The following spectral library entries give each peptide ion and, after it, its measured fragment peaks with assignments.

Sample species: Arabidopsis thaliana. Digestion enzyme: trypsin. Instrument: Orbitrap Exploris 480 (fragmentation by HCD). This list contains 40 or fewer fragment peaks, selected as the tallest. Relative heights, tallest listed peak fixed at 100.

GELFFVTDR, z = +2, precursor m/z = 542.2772
(120.081,100) immonium F, (129.102,56), (130.066,7), (130.086,17), (136.076,29)
(141.065,7), (143.117,11), (147.113,25), (157.133,7), (159.076,10) a2
(159.092,8), (173.128,9) int(VT-CO), (175.119,38) y1, (183.113,8) int(VT-H2O), (183.148,9)
(185.128,6), (185.164,10), (187.071,27) b2, (187.144,6), (197.128,10)
(199.180,7), (201.123,12) int(VT), (204.132,6), (213.159,9), (215.138,6)
(229.119,6), (233.163,7), (240.134,6), (244.165,8), (300.154,11) b3
(391.195,7) y3, (475.261,8), (490.262,15) y4, (511.325,6), (604.302,6)
(637.330,33) y5, (701.391,7), (757.432,12), (784.401,27) y6, (897.478,9) y7
ID confidence: 99%

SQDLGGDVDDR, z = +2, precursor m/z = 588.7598
(120.081,26), (129.102,95), (130.086,32), (136.075,30), (147.112,53)
(158.092,16) y1-NH3, (171.077,19), (171.113,28), (173.128,22), (175.118,86) y1
(181.059,17), (189.087,35), (190.892,16), (201.122,44), (207.097,100)
(216.097,54) b2, (226.120,19), (244.127,18), (290.145,59) y2, (331.122,59) b3
(343.161,30) int(DLGG), (383.431,15), (459.254,19), (504.239,20) y4, (524.260,33)
(548.299,18), (703.323,55), (733.308,82) y7, (802.387,43), (846.389,55) y8
(873.429,55), (961.420,69) y9
ID confidence: 99%

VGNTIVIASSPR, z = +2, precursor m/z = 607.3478
(120.080,20), (129.102,50) a2, (130.086,13), (136.075,28), (147.112,23)
(158.091,9) y1-NH3, (175.118,54) y1, (185.164,11), (186.124,9), (197.127,14) int(TI-H2O)
(198.086,13) int(NT-H2O), (201.122,10), (215.139,14) int(TI), (216.097,9) int(NT), (221.083,8)
(226.118,9), (255.144,9) y2-NH3, (271.140,10) b3, (273.118,9) int(GNT), (312.153,8)
(343.187,9), (354.176,16) b4-H2O, (372.184,11) b4, (383.192,17), (440.246,9)
(446.236,10) y4, (457.274,10), (517.271,25) y5, (548.318,78), (566.787,9)
(575.292,48), (575.800,56), (630.355,47) y6, (639.420,10), (685.375,28)
(729.424,100) y7, (768.413,10), (842.507,29) y8, (943.544,10) y9, (1114.614,9) y11
ID confidence: 99%